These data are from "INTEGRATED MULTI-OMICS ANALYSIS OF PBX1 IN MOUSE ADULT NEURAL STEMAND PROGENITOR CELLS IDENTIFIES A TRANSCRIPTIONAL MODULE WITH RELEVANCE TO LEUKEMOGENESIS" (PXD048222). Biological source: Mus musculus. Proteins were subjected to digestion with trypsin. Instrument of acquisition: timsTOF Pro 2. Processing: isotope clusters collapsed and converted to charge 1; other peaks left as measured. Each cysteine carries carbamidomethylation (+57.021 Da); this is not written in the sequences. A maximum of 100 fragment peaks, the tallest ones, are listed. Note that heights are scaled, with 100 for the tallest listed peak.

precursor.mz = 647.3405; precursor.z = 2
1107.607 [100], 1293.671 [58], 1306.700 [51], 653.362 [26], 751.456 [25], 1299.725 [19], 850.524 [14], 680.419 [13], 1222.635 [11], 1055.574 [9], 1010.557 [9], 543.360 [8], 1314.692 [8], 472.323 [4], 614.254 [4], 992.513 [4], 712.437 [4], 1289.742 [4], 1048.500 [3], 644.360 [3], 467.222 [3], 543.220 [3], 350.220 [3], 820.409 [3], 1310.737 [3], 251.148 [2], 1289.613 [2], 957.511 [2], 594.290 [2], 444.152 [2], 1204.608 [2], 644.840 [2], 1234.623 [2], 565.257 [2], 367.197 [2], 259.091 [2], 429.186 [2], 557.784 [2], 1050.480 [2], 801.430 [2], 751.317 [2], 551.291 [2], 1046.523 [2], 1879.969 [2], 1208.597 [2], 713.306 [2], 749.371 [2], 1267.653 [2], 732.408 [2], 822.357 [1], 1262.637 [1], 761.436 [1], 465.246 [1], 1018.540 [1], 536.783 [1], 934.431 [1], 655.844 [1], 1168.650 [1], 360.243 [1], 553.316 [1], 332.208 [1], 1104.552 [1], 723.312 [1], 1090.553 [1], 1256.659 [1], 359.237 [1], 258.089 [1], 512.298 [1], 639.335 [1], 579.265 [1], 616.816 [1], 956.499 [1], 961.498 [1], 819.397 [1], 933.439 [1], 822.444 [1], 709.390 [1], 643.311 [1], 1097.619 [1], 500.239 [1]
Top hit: ADPCVAHALALR
Chance of being right: 99%
Modifications: only the fixed ones; Molecular formula: C55H92N18O16S; Monoisotopic mass: 1292.6659 Da; Share of listed intensity explained: 55%; Cleavages seen: 9 of 11; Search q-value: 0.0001; Protein: Leukocyte receptor cluster member 8 homolog (Leng8, Q8CBY3); Residues: 693-704; Organism: Mus musculus; Observed mass: 1292.666 Da; Stretches of unproven order: A10-R12
Explained peaks:
- internal-PC, 258.089
- y3, 359.237
- b4, 444.152
- y4, 472.323
- b5, 543.220
- y5, 543.360
- internal-PCVAH, 565.257
- b6, 614.254
- y6, 680.419
- b7, 751.317
- y7, 751.456
- b8, 822.357
- y8, 850.524
- y9, 1010.557
- y10, 1107.607
- y11, 1222.635
- p, 1293.671